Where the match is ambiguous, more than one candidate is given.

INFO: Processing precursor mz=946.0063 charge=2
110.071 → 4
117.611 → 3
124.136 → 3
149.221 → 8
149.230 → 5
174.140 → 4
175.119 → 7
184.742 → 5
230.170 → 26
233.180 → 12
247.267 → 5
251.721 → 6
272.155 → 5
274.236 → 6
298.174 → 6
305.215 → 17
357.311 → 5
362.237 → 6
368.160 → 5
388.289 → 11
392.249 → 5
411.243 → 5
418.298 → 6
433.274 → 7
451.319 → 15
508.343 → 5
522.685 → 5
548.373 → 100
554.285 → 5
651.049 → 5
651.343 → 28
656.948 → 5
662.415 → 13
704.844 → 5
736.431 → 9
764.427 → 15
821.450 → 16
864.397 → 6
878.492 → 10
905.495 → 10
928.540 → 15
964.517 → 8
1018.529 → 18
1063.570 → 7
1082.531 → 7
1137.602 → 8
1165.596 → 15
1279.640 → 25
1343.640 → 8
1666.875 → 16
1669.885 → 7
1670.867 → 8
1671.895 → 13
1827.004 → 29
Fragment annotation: 305.215 (intact tag), 362.237 (b1), 433.274 (b2), 451.319 (y1), 548.373 (y2), 651.343 (b3), 662.415 (y3), 736.431 (a4), 764.427 (b4), 821.450 (b5), 1018.529 (b7-CH4SO), 1082.531 (b7), 1165.596 (b8-CH4SO), 1279.640 (b9-CH4SO), 1343.640 (b9)
Hits: {"(tmtpro)-GAW(diox)LGM(ox)NFNPK(tmtpro)": 0.90}
Calculated mass: 1889.9955 Da
Precursor error: +1.3 ppm
Matched intensity: 49%
Cleavages seen: 9 of 10
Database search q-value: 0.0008
Protein's organism: Mus musculus
Observed mass: 1889.998 Da
Order not shown by the fragments: M6-N7

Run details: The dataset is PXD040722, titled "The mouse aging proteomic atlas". Taxonomy: Mus musculus. Conditions of this sample: strain: C57BL/6J; genotype: wild type; mixed in run: ages 6, 15, 24 and 30 months. The peptides result from digestion with trypsin. Analysis was carried out on Orbitrap Fusion Lumos.